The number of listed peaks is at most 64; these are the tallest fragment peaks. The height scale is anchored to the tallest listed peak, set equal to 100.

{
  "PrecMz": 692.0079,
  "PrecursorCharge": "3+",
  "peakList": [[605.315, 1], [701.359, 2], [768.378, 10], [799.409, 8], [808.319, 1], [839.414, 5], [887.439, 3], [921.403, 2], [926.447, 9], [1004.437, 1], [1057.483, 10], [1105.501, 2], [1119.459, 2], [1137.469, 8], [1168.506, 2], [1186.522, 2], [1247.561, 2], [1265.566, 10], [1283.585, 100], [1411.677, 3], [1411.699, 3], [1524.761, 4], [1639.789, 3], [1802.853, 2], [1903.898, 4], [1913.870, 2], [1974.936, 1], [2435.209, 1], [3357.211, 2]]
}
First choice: VATYDLKPEMSAYELTDK (firm, 99%)
Formula: C92H144N20O32S
Mass error: +2.0 ppm
Share of listed intensity explained: 80%
Protein: 2,3-bisphosphoglycerate-independent phosphoglycerate mutase (gpmI, Q181T7)
Measured neutral mass: 2073.002 Da
Peak annotations: 605.315 is y5; 768.378 is y6; 839.414 is y7; 926.447 is y8; 1057.483 is y9; 1186.522 is y10; 1265.566 is y11-H2O; 1283.585 is y11; 1411.677 is y12; 1524.761 is y13; 1639.789 is y14; 1802.853 is y15; 1903.898 is y16; 1974.936 is y17

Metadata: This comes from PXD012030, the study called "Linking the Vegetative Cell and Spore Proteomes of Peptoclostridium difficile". Origin (species): Clostridioides difficile 630. Recorded for this sample: strain: 630; method: 15N metabolic labelling; ZIC-HILIC fractionation; nanoLC FT-ICR MS/MS. Digested with trypsin.